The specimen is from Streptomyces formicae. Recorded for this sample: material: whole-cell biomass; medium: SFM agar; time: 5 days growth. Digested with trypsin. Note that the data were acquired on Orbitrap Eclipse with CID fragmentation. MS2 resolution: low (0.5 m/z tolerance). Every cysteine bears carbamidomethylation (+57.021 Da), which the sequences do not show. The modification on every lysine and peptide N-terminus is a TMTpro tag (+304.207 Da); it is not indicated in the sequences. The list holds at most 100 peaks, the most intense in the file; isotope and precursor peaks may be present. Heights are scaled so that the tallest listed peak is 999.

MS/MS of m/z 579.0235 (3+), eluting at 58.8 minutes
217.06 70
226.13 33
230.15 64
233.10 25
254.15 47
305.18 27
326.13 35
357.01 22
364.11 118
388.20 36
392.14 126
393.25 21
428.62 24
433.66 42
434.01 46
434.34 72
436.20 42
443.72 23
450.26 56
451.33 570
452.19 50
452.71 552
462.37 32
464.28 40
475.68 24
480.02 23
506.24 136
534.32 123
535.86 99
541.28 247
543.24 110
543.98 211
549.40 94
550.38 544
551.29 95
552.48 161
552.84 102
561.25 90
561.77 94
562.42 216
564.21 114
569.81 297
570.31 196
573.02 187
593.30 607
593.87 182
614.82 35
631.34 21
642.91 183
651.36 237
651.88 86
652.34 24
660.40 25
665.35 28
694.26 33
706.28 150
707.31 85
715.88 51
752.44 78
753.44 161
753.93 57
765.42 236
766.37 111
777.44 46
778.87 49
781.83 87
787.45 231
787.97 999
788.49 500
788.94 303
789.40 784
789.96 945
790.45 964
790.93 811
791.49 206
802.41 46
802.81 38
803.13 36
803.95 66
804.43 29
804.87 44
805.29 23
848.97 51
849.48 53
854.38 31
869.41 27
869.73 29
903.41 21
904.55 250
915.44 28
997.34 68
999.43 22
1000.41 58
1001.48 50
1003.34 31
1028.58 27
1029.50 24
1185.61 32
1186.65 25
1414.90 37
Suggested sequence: EKGFDVK
Match confidence: probable, 90%
Mods: only the fixed ones | Formula: C61[13C]21H134N12[15N]6O21 | Error: -0.6 ppm | Share of listed intensity explained: 17% | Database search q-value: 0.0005
Peak annotations:
y1 451.33
y1 isotope 452.19
b4 2+ 535.86
y2 550.38
y2 isotope 551.29
p-H2O 3+ 573.02
b5 2+ 593.30
y6 2+ 651.36
y3 665.35
y5 869.41
b5 1185.61
b5 isotope 1186.65